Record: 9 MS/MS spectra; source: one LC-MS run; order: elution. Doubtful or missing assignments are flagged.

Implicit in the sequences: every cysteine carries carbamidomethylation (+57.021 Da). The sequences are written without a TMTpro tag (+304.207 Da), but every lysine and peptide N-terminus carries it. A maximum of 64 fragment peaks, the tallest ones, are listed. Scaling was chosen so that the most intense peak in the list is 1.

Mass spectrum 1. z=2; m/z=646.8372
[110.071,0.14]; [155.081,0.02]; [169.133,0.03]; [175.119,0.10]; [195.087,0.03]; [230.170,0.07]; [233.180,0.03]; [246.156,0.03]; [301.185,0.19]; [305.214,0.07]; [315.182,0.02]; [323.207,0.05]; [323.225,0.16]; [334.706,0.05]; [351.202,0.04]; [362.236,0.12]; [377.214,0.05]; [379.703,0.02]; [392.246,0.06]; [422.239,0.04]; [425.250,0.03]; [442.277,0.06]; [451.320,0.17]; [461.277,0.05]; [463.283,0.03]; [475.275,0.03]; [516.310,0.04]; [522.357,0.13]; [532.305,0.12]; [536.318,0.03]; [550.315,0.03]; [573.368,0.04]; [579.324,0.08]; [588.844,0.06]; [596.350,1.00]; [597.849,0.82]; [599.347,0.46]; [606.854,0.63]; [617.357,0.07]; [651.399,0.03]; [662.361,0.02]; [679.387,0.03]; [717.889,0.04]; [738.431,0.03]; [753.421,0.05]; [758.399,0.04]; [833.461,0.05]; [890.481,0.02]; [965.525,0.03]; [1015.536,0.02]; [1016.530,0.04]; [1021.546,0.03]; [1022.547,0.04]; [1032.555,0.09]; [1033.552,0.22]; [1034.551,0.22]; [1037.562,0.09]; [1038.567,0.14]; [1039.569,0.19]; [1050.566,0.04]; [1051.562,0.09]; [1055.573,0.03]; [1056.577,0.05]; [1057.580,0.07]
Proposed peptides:
1. GPGT(+79.97)PGPVAR, probability 99%
Formula: C47[13C]7H91N14[15N]2O18P
Protein: ADP-ribosylation factor-like protein 6-interacting protein 6 (ARL6IP6, Q8N6S5)
Observed mass: 1291.660 Da
Order not shown by the fragments: P2-G3, P5-G6, P7-V8
Marked peaks: internal PG 155.08, y1 175.12, y2 246.16, tag ion 305.21, internal PGPV 351.20, b1 362.24, internal PGPVA 422.24, y4-NH3 425.25, y4 442.28, b3 516.31, y6-NH3 579.32, y6 596.35, prec-H3PO4²⁺ 597.85, b4-H3PO4 599.35, y7-H3PO4 679.39, b6-H3PO4 753.42, y9-H3PO4 833.46

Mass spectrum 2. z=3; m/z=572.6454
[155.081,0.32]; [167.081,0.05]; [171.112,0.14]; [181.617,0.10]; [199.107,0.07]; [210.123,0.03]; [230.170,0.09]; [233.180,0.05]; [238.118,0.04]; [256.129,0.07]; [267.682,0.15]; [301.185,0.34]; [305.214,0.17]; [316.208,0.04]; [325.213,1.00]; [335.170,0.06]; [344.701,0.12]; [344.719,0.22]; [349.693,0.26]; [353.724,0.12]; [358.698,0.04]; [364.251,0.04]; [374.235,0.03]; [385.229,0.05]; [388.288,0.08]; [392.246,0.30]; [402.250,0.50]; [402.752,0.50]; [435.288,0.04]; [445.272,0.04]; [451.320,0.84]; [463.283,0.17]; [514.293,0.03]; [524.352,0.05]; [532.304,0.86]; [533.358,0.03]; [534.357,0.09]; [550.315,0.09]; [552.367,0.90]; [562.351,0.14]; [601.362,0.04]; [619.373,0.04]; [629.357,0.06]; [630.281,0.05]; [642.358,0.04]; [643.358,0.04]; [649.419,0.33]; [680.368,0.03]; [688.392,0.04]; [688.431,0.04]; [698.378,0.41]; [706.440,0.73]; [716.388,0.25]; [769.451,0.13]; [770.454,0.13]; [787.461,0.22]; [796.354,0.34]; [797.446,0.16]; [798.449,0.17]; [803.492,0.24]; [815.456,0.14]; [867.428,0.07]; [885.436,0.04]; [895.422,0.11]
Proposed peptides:
1. SAS(+79.97)PSVPGPTK, probability 99%
Formula: C60[13C]14H125N14[15N]4O25P
Protein: Histone-lysine N-methyltransferase 2A (KMT2A, Q03164)
Observed mass: 1714.914 Da
Order not shown by the fragments: P4-V6
Marked peaks: internal PG 155.08, internal PT-CO 171.11, internal PT 199.11, internal GPT-H2O 238.12, internal GPT 256.13, y2-H2O²⁺ 267.68, tag ion 305.21, y3-H2O²⁺ 316.21, y3²⁺ 325.21, y4-H2O²⁺ 344.72, y4²⁺ 353.72, a1 364.25, b1 392.25, y5²⁺ 402.25, y5²⁺ 13C 402.75, a2 435.29, b2-H2O 445.27, y1 451.32, b2 463.28, b3-H3PO4 532.30, y2-H2O 534.36, y2 552.37, b4-H3PO4 629.36, b3 630.28, y3 649.42, y4-H2O 688.43, y4 706.44, b5-H3PO4 716.39, b5-H2O 796.35, y5 803.49, b6-H3PO4 815.46, b6-H2O 895.42

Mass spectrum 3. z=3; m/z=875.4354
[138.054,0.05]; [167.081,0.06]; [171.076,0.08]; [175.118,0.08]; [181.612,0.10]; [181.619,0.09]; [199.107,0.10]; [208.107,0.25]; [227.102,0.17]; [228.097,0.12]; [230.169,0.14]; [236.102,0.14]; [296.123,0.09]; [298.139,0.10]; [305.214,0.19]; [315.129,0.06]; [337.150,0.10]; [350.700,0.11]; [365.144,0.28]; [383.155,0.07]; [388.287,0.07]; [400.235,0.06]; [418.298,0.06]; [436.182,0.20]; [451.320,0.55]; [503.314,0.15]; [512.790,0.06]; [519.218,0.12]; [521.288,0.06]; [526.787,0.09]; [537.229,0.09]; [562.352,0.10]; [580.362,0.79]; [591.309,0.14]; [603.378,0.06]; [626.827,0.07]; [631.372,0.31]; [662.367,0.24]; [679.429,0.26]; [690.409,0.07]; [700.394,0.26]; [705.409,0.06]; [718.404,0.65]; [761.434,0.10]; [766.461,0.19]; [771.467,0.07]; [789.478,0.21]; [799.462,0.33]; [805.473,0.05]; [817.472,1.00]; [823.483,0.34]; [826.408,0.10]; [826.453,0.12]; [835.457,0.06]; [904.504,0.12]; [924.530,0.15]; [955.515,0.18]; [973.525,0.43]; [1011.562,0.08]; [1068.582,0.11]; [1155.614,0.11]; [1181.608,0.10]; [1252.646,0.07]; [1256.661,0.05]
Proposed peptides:
1. PTQSVSS(+79.97)PEATSGSTGSVEK, probability 98%
Formula: C94[13C]14H181N24[15N]4O44P
Protein: Histone-lysine N-methyltransferase NSD3 (NSD3, Q9BZ95)
Observed mass: 2623.284 Da
Order not shown by the fragments: P1-T2, S7-A10
Marked peaks: internal PE-CO 199.11, internal PE 227.10, internal PEA 298.14, tag ion 305.21, y1 451.32, b2 503.31, y2-H2O 562.35, y2 580.36, a3 603.38, b3 631.37, y3 679.43, a4 690.41, b4-H2O 700.39, b4 718.40, y4 766.46, a5 789.48, b5-H2O 799.46, y5-H2O 805.47, b5 817.47, y5 823.48, b6 904.50, y6 924.53, b7-H3PO4 973.53, y7 1011.56, y8 1068.58, y9 1155.61, y10 1256.66

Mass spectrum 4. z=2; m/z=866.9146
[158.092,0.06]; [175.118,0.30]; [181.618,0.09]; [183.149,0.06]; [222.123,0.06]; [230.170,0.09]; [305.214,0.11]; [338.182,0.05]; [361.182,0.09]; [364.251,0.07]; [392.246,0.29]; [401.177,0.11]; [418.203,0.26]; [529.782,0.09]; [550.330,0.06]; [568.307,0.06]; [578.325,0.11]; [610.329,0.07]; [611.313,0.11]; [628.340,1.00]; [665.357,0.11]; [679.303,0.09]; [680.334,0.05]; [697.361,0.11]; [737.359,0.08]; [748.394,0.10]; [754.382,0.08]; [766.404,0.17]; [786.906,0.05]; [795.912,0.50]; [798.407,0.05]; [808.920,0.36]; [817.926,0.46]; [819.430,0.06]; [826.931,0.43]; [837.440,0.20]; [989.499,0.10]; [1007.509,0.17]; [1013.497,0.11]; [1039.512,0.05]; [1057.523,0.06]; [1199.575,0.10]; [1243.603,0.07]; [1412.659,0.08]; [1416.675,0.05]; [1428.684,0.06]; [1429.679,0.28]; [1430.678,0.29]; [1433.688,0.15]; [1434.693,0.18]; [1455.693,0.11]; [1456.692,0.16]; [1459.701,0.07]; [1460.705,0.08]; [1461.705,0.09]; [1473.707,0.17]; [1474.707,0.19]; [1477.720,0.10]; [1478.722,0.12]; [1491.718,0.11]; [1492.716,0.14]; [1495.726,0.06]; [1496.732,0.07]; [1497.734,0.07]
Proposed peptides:
1. SWSTATS(+79.97)PLGGER, probability 98%
Formula: C65[13C]7H115N18[15N]2O27P
Protein: LIM and calponin homology domains-containing protein 1 (LIMCH1, Q9UPQ0)
Observed mass: 1731.815 Da
Order not shown by the fragments: T6-S7, P8-L9, G11-E12
Marked peaks: y1-NH3 158.09, y1 175.12, tag ion 305.21, y3 361.18, a1 364.25, b1 392.25, y4-NH3 401.18, y4 418.20, a2 550.33, b2 578.33, y6-H2O 610.33, y6-NH3 611.31, y6 628.34, b3 665.36, y7-H3PO4 697.36, b4-H2O 748.39, b4 766.40, y8-H3PO4 798.41, prec-H3PO4²⁺ 817.93, b5-H2O 819.43, b5 837.44, b7-H3PO4 1007.51, y11-H3PO4 1057.52, y12-H3PO4 1243.60

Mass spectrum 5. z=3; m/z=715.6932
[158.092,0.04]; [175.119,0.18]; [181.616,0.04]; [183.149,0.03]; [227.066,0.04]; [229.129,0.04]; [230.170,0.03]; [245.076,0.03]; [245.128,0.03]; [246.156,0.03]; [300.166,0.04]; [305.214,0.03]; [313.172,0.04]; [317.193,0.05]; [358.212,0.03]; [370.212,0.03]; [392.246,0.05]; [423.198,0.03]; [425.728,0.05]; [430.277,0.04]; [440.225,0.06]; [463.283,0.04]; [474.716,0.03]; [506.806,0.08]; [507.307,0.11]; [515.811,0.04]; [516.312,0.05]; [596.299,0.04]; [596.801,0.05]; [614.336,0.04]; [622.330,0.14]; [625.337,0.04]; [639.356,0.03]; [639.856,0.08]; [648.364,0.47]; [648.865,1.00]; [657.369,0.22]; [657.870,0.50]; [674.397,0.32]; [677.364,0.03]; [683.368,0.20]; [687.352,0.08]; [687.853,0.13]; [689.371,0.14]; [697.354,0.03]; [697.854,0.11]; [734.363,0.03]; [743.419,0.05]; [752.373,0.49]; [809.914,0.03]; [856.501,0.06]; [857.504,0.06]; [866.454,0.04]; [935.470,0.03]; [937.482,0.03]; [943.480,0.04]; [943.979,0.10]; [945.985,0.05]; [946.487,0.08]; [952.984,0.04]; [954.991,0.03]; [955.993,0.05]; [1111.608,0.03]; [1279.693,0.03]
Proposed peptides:
1. SASSDPADRLS(+79.97)PFLAAR, probability 99%
Formula: C83[13C]7H147N24[15N]2O32P
Protein: TBC1 domain family member 24 (TBC1D24, Q9ULP9)
Observed mass: 2144.058 Da
Order not shown by the fragments: S3-D5, P6-R9, L10-S11, P12-F13
Marked peaks: y1-NH3 158.09, y1 175.12, y2-NH3 229.13, y2 246.16, y3-NH3 300.17, tag ion 305.21, y3 317.19, internal PFL 358.21, b1 392.25, y4 430.28, internal PADR 440.23, b2 463.28, y9-H3PO4²⁺ 506.81, b9²⁺ 596.30, b9²⁺ 13C 596.80, y12-H3PO4²⁺ 648.36, y6-NH3 657.37, y6 674.40, b11-H3PO4²⁺ 687.35, b11-H3PO4²⁺ 13C 687.85, y12²⁺ 697.35, b5-H2O 734.36, y7-H3PO4 743.42, b5 752.37, y8-H3PO4 856.50, y8-H3PO4 13C 857.50

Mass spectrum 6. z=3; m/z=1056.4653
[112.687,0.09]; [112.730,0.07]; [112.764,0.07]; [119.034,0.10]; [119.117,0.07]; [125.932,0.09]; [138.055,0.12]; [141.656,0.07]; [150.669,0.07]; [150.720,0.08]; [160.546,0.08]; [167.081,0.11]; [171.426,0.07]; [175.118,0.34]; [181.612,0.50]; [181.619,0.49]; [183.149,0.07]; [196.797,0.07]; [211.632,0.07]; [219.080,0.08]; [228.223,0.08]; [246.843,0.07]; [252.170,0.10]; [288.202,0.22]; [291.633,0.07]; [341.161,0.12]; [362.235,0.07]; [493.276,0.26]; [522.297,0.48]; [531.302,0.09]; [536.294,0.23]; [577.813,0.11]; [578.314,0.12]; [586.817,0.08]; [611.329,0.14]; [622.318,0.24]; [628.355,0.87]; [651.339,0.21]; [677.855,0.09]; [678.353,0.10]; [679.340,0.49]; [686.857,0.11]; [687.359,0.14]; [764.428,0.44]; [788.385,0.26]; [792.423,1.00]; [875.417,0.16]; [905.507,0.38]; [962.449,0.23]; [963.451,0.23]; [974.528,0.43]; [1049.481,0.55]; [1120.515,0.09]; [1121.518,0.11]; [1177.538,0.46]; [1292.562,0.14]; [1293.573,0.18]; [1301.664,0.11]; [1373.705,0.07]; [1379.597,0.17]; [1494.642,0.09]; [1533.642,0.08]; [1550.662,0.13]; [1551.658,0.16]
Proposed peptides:
1. GMEGLIS(+79.97)PTEAM(+15.99)GNSN(+0.98)GASSSCPGWLR, probability 90%
Formula: C121[13C]7H205N34[15N]2O49PS3
Protein: Serine/threonine-protein kinase Nek9 (NEK9, Q8TD19)
Observed mass: 3166.374 Da
Order not shown by the fragments: S7-M12, G13-N14, G24-W25
Marked peaks: y1 175.12, internal AM(+15.99) 219.08, y2 288.20, internal PGW 341.16, b1 362.24, b2 493.28, y4 531.30, y5-NH3 611.33, b3 622.32, y5 628.36, b4 679.34, a5 764.43, y6 788.39, b5 792.42, y7 875.42, b6 905.51, y8 962.45, y8 13C 963.45, b7-H3PO4 974.53, y9 1049.48, y10 1120.52, y10 13C 1121.52, y11 1177.54, y12 1292.56, y12 13C 1293.57, b10-H3PO4 1301.66, y13 1379.60, y15-NH3 1533.64, y15 1550.66, y15 13C 1551.66

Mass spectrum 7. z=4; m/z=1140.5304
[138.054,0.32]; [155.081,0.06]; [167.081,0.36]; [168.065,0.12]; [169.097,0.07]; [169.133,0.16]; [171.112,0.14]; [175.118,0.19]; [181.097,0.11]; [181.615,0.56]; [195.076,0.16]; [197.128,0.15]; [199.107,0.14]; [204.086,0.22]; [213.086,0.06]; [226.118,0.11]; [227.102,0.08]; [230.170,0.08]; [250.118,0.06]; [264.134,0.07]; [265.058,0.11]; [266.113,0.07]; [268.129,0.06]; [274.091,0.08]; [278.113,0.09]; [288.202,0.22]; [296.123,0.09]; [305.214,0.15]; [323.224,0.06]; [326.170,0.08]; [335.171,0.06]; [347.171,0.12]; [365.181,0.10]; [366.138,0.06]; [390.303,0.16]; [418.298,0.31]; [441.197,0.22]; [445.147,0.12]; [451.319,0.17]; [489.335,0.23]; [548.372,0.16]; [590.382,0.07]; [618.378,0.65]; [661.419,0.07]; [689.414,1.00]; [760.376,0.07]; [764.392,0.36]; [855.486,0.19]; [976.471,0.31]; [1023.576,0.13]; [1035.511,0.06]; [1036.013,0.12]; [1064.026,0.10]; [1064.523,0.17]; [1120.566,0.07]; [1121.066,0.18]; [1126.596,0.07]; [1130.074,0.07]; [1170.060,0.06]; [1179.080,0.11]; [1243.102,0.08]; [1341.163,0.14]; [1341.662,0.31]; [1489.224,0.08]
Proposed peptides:
1. LAEAPS(+79.97)PAPTPS(+79.97)PTPVEDLGPQTSTSPGRLS(+79.97)PDFAEELR, probability 20%
2. LAEAPS(+79.97)PAPT(+79.97)PSPTPVEDLGPQTSTSPGRLS(+79.97)PDFAEELR, probability 15%
3. LAEAPS(+79.97)PAPTPSPT(+79.97)PVEDLGPQTSTSPGRLS(+79.97)PDFAEELR, probability 10%
4. LAEAPS(+79.97)PAPTPS(+79.97)PTPVEDLGPQTSTS(+79.97)PGRLSPDFAEELR, probability 10%
Observed mass: 4558.092 Da
Marked peaks for the leading candidate: y1 175.12, y2 288.20, tag ion 305.21, internal PVE 326.17, a1 390.30, b1 418.30, internal PVED 441.20, b2 489.34, a3 590.38, b3 618.38, a4 661.42, b4 689.41, y6 764.39, b6-H3PO4 855.49, y8 976.47, b8-H3PO4 1023.58, y19-H3PO4²⁺ 1035.51, y19-H3PO4²⁺ 13C 1036.01, y20-H3PO4²⁺ 1064.03, y20-H3PO4²⁺ 13C 1064.52, y21-H3PO4²⁺ 1120.57

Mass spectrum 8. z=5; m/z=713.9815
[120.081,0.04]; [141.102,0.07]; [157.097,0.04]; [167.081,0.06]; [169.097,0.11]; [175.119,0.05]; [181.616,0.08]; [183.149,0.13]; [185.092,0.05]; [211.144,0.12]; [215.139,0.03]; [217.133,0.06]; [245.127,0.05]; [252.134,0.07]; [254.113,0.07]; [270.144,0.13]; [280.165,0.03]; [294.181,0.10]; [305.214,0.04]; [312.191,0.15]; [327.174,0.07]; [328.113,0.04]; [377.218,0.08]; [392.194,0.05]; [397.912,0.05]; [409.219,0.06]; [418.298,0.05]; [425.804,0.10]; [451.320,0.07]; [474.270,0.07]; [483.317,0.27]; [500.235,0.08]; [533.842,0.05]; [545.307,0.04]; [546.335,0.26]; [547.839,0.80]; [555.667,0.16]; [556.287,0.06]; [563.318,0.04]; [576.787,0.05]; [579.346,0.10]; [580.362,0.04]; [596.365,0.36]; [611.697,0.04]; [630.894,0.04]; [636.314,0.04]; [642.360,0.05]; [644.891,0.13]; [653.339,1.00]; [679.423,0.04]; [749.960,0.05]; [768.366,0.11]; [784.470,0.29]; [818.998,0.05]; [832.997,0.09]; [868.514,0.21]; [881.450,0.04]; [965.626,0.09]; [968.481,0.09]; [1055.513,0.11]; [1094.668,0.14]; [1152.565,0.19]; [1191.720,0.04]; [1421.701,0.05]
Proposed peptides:
1. IKDEPPPLS(+79.97)PAPLTPATPSSLDPFFSR, probability 99%
Formula: C149[13C]14H256N33[15N]4O49P
Protein: E3 ubiquitin-protein ligase HUWE1 (HUWE1, Q7Z6Z7)
Observed mass: 3564.871 Da
Order not shown by the fragments: P7-L8, S9-T14, P15-T17, F25-S26
Marked peaks: imm F 120.08, internal PA-CO 141.10, internal PS-CO 157.10, internal PS-H2O 167.08, internal PA 169.10, y1 175.12, internal PL-CO 183.15, internal PS 185.09, internal PL 211.14, internal LT 215.14, y2-NH3 245.13, internal TPA-H2O 252.13, internal TPA 270.14, internal PLT-H2O 294.18, tag ion 305.21, internal PLT 312.19, y5²⁺ 327.17, y3-NH3 392.19, y3 409.22, b1 418.30, b2²⁺ 425.80, b3²⁺ 483.32, internal PSSLD 500.24, b4²⁺ 547.84, y4 556.29, y10²⁺ 576.79, b5²⁺ 596.37, y5-NH3 636.31, b6²⁺ 644.89, y5 653.34, b8²⁺ 749.96, y6 768.37, b9-H3PO4²⁺ 784.47, b10-H3PO4²⁺ 833.00, b11-H3PO4²⁺ 868.51, y7 881.45, b3 965.63, y8 968.48, y9 1055.51, b4 1094.67, y10 1152.57, b5 1191.72, y13 1421.70

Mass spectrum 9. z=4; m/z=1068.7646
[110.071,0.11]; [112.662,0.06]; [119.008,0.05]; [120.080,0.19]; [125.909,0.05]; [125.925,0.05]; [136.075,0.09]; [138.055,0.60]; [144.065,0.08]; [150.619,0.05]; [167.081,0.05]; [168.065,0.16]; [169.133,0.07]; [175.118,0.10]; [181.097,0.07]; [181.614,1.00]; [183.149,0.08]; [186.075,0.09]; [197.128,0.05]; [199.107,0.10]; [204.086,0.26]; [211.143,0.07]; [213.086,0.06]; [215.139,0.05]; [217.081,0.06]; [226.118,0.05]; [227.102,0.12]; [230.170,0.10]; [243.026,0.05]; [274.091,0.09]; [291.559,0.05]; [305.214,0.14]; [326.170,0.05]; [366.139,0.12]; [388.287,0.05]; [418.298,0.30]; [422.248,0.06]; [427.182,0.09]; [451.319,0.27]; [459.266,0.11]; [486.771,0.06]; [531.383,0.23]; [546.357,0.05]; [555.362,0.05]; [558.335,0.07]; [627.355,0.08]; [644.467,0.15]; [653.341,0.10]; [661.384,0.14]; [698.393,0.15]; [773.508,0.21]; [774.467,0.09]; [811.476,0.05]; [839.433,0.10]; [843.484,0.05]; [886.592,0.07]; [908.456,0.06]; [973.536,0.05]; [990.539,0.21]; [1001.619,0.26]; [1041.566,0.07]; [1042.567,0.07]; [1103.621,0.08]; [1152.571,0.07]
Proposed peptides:
1. LILELDPTFEPIPTHM(+15.99)NALGSQANGSVS(+79.97)PDS(+79.97)VGGGLR selected as M+2, probability 65%
2. LILELDPTFEPIPTHM(+15.99)NALGSQANGS(+79.97)VSPDS(+79.97)VGGGLR selected as M+2, probability 10%
3. LILELDPTFEPIPTHM(+15.99)NALGS(+79.97)QANGSVSPDS(+79.97)VGGGLR selected as M+2, probability 5%
Observed mass: 4271.029 Da (M+2 peak)
Marked peaks for the leading candidate: imm H 110.07, imm F 120.08, y1 175.12, tag ion 305.21, internal LDP 326.17, b1 418.30, y5 459.27, b2 531.38, y6 558.34, y7-H3PO4 627.36, b3 644.47, b4 773.51, y9-H3PO4 839.43, b5 886.59, b6 1001.62

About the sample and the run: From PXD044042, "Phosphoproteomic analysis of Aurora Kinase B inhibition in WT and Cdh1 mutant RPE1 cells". The biological source of the sample is Homo sapiens. The study asks how inhibition of Aurora kinase B with barasertib changes protein phosphorylation in wild-type and Cdh1 mutant RPE1 cells. Conditions were multiplexed with TMT16 labelling, and phosphopeptides were enriched and analysed; both runs hold the pooled labelled mix. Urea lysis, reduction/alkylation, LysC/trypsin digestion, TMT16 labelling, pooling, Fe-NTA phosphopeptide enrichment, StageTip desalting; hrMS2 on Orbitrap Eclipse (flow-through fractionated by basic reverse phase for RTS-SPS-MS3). Digest: trypsin. Fragmentation: HCD; instrument: Orbitrap Eclipse.